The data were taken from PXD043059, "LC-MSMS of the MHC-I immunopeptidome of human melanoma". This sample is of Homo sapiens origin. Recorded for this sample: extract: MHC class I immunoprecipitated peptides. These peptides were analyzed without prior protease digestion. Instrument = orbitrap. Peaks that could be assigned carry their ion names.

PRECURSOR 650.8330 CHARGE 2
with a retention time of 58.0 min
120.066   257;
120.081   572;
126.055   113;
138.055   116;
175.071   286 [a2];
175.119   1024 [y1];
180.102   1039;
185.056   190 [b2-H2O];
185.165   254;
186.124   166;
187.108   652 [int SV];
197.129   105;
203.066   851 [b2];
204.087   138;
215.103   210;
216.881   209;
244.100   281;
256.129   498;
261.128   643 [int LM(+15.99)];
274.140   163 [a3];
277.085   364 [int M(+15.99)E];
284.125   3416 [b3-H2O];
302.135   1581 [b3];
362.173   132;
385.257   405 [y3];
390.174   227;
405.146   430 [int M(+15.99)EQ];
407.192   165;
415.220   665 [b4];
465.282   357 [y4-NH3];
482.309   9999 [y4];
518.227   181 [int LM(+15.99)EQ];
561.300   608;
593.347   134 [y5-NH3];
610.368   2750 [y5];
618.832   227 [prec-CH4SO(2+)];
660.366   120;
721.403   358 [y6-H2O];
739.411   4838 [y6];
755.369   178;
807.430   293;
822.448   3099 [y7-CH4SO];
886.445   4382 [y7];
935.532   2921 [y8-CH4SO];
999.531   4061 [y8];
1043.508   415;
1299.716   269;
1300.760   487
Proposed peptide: DSVLM(+15.99)EQPPLR
P(correct): 0.99
Could also be: n/a
Mods: oxidation on M5
Theoretical neutral mass: 1299.6493 Da
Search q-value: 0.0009
Organism: Homo sapiens
Neutral mass: 1299.651 Da
Residues whose order the peaks leave open: D1-S2, P9-L10